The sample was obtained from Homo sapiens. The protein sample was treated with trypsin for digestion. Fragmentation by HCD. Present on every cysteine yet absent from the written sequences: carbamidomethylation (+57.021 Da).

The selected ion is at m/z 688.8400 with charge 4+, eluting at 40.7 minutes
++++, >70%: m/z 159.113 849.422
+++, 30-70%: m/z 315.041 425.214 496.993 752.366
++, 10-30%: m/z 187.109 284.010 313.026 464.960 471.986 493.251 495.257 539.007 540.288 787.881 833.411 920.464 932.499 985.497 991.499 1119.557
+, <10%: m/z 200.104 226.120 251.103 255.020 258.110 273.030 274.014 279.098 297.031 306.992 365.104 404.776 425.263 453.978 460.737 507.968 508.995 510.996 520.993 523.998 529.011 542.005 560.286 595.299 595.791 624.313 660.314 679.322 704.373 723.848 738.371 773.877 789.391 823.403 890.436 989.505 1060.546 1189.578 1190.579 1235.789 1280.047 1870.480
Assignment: SVPQIHVEEVGAEEGAGAAAPPDDHLR picked at isotope +1
Probability correct: 0.90
PTMs: none
Theoretical neutral mass: 2750.3260 Da
Explained intensity: 51%
Cleavages seen: 11 of 26
From protein: Protein FAM167A (FAM167A, Q96KS9)
Location: 2-28
Neutral mass: 2751.331 Da (M+1 peak)
Peak assignments:
425.263: y3
540.288: y4
752.366: y6
849.422: y7
425.214: y7++
920.464: y8
460.737: y8++
991.499: y9
1119.557: y11
560.286: y11++
1190.579: y12
595.791: y12++
624.313: y13++
823.403: y24+++
187.109: b2
159.113: a2
200.104: int(AGA)
226.120: int(PQ)
258.110: int(GAE)
704.373: int(PQIHVE)